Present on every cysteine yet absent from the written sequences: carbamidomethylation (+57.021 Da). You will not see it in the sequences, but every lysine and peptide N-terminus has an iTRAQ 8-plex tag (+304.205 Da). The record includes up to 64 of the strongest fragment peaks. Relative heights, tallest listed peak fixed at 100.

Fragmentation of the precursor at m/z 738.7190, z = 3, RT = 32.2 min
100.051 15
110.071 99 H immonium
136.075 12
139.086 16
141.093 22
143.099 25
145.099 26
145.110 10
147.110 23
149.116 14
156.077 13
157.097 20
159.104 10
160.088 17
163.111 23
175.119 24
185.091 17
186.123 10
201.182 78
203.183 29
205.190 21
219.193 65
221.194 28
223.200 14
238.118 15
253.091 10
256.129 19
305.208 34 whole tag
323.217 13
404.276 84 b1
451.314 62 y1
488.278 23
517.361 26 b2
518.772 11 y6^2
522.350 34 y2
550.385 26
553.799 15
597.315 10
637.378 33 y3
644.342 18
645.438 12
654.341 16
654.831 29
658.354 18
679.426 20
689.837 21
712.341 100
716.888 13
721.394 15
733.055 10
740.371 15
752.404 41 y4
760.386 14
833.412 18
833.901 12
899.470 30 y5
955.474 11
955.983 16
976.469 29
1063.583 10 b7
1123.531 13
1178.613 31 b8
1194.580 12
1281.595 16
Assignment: VIQTTTDDHFN[+0.9840]DAK
P(correct): 0.99
PTMs: deamidation on N11
Chemical formula: C82[13C]14H152N24[15N]2O33
Calculated monoisotopic mass: 2213.1426 Da
Matched intensity: 31%
Bonds covered: 9 of 13
Protein: Putative regucalcin-like (C7M84_013349, A0A3R7M6K0)
Position in protein: 52-65
Order taken from the database: Q3-D7

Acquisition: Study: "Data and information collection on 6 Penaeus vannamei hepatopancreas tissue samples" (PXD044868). The analysed material came from Penaeus vannamei. Shrimp (Penaeus vannamei) were injected with dsRNA against interferon regulatory factor (PvIRF) or control EGFP dsRNA, then infected with white spot syndrome virus 12 h later. Hepatopancreas was collected 12 h after infection, pooled into three subgroups per group, and profiled by iTRAQ quantitative proteomics. Sample conditions: material: hepatopancreas; treatment: white spot syndrome virus infection; time: 12 h post infection. For digestion, trypsin was used. Instrument used: Q Exactive HF.